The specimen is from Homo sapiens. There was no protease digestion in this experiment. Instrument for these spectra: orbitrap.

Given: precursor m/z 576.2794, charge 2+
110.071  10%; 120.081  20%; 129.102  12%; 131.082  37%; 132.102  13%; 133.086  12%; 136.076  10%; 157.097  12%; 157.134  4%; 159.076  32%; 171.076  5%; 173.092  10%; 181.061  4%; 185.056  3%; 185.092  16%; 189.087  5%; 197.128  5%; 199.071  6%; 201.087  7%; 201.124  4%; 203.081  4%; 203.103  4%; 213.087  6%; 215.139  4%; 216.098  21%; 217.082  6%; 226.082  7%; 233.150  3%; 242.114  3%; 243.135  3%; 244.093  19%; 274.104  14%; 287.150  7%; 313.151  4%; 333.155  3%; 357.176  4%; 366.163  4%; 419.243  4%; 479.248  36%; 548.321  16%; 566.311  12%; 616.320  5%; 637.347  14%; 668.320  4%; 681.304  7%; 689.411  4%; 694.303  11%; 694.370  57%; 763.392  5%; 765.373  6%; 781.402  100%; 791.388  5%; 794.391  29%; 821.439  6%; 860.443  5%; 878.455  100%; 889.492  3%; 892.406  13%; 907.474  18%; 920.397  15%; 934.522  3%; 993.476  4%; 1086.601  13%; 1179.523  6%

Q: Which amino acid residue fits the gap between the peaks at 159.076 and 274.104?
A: Gap of 115.028 observed, consistent with residue mass 115.027 for aspartate (D).

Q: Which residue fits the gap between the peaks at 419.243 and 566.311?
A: Gap 147.068: phenylalanine (F), residue mass 147.068.

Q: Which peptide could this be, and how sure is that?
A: SADPSGAFRML - 0.99

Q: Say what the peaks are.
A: {"y1 +L": 132.102, "y3 +RM": 419.243, "y4 +F": 566.311, "y5 +A": 637.347, "y6 +G": 694.370, "y7 +S": 781.402, "y8 +P": 878.455, "y9 +D": 993.476, "b2 +SA": 159.076, "b3 +D": 274.104, "y7-H2O": 763.392, "y8-H2O": 860.443, "a2": 131.082, "int. PS-CO": 157.097, "int. PS": 185.092, "int. DP": 213.087, "int. SGA": 216.098, "int. PSG": 242.114, "int. PSGA": 313.151, "int. PSGAFR": 616.320, "imm(F)": 120.081}

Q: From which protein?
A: Laminin subunit beta-3 (LAMB3, Q13751), residues 708 to 718.

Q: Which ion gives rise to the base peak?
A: That's y8 at m/z 878.455, in other words the last 8 residues (PSGAFRML), charge 1+.

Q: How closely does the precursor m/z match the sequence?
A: With a calculated m/z of 576.2793, the error comes to +0.1 ppm.